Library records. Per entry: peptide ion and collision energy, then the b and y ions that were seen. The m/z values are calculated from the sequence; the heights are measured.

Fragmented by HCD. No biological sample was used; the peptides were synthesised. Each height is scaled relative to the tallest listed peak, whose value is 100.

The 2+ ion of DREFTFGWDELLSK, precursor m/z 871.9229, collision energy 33
<p m="147.1128" h="40"/>(y1) <p m="234.1448" h="95"/>(y2) <p m="347.2289" h="39"/>(y3) <p m="401.1779" h="7"/>(b3) <p m="460.3130" h="16"/>(y4)
<p m="520.2352" h="10"/>(b8(2+)) <p m="548.2463" h="12"/>(b4) <p m="577.7487" h="13"/>(b9(2+)) <p m="589.3555" h="13"/>(y5) <p m="642.2700" h="17"/>(b10(2+))
<p m="649.2940" h="12"/>(b5) <p m="704.3825" h="8"/>(y6) <p m="796.3624" h="23"/>(b6) <p m="814.4094" h="28"/>(y13(2+)) <p m="853.3839" h="27"/>(b7)
<p m="947.4833" h="11"/>(y8) <p m="1039.4633" h="22"/>(b8) <p m="1154.4901" h="63"/>(b9) <p m="1283.5327" h="100"/>(b10) <p m="1396.6168" h="50"/>(b11)
<p m="1509.7009" h="22"/>(b12) <p m="1596.7329" h="7"/>(b13)

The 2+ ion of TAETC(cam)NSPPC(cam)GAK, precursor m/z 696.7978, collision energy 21
<p m="147.1128" h="11"/>(y1) <p m="173.0921" h="21"/>(b2) <p m="218.1499" h="4"/>(y2) <p m="275.1714" h="13"/>(y3) <p m="302.1347" h="27"/>(b3)
<p m="403.1823" h="18"/>(b4) <p m="435.2020" h="3"/>(y4) <p m="495.7102" h="5"/>(y9(2+)) <p m="532.2548" h="12"/>(y5) <p m="546.2341" h="33"/>(y10(2+))
<p m="563.2130" h="8"/>(b5) <p m="610.7554" h="56"/>(y11(2+)) <p m="629.3076" h="100"/>(y6) <p m="646.2739" h="9"/>(y12(2+)) <p m="677.2559" h="12"/>(b6)
<p m="716.3396" h="33"/>(y7) <p m="764.2880" h="34"/>(b7) <p m="830.3825" h="26"/>(y8) <p m="861.3407" h="2"/>(b8) <p m="958.3935" h="1"/>(b9)
<p m="990.4131" h="31"/>(y9) <p m="1091.4608" h="40"/>(y10) <p m="1118.4241" h="5"/>(b10) <p m="1175.4456" h="2"/>(b11) <p m="1220.5034" h="12"/>(y11)
<p m="1246.4827" h="8"/>(b12)

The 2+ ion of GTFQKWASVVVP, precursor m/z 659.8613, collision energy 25
<p m="116.0706" h="93"/>(y1) <p m="159.0764" h="3"/>(b2) <p m="215.1390" h="39"/>(y2) <p m="314.2074" h="18"/>(y3) <p m="413.2758" h="70"/>(y4)
<p m="434.2034" h="3"/>(b4) <p m="453.7271" h="7"/>(b8(2+)) <p m="503.2613" h="68"/>(b9(2+)) <p m="552.7955" h="77"/>(b10(2+)) <p m="562.2984" h="6"/>(b5)
<p m="602.3297" h="13"/>(b11(2+)) <p m="631.3506" h="5"/>(y11(2+)) <p m="748.3777" h="4"/>(b6) <p m="819.4148" h="9"/>(b7) <p m="906.4468" h="11"/>(b8)
<p m="1005.5153" h="67"/>(b9) <p m="1104.5836" h="100"/>(b10) <p m="1203.6521" h="59"/>(b11)

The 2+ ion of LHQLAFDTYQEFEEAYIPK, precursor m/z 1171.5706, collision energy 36
<p m="147.1128" h="21"/>(y1) <p m="244.1656" h="75"/>(y2) <p m="251.1503" h="100"/>(b2) <p m="357.2496" h="5"/>(y3) <p m="379.2088" h="71"/>(b3)
<p m="492.2929" h="10"/>(b4) <p m="563.3300" h="13"/>(b5) <p m="591.3501" h="4"/>(y5) <p m="673.8224" h="3"/>(b11(2+)) <p m="710.3984" h="7"/>(b6)
<p m="825.4254" h="7"/>(b7) <p m="926.4730" h="5"/>(b8) <p m="996.5037" h="2"/>(y8) <p m="1089.5364" h="3"/>(b9) <p m="1217.5950" h="5"/>(b10)
<p m="1346.6376" h="3"/>(b11)

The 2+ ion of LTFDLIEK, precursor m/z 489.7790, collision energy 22
<p m="147.1128" h="3"/>(y1) <p m="215.1390" h="45"/>(b2) <p m="276.1554" h="3"/>(y2) <p m="362.2074" h="1"/>(b3) <p m="382.7131" h="5"/>(y6(2+))
<p m="389.2395" h="2"/>(y3) <p m="433.2369" h="5"/>(y7(2+)) <p m="477.2344" h="2"/>(b4) <p m="502.3235" h="4"/>(y4) <p m="590.3184" h="1"/>(b5)
<p m="617.3505" h="10"/>(y5) <p m="703.4025" h="1"/>(b6) <p m="764.4189" h="100"/>(y6) <p m="832.4451" h="1"/>(b7) <p m="865.4666" h="35"/>(y7)

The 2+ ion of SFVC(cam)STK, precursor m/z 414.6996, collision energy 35
<p m="147.1128" h="19"/>(y1) <p m="235.1077" h="32"/>(b2) <p m="248.1605" h="30"/>(y2) <p m="297.6494" h="2"/>(y5(2+)) <p m="334.1761" h="1"/>(b3)
<p m="335.1925" h="50"/>(y3) <p m="371.1836" h="1"/>(y6(2+)) <p m="494.2068" h="1"/>(b4) <p m="495.2232" h="80"/>(y4) <p m="594.2916" h="100"/>(y5)
<p m="741.3600" h="7"/>(y6)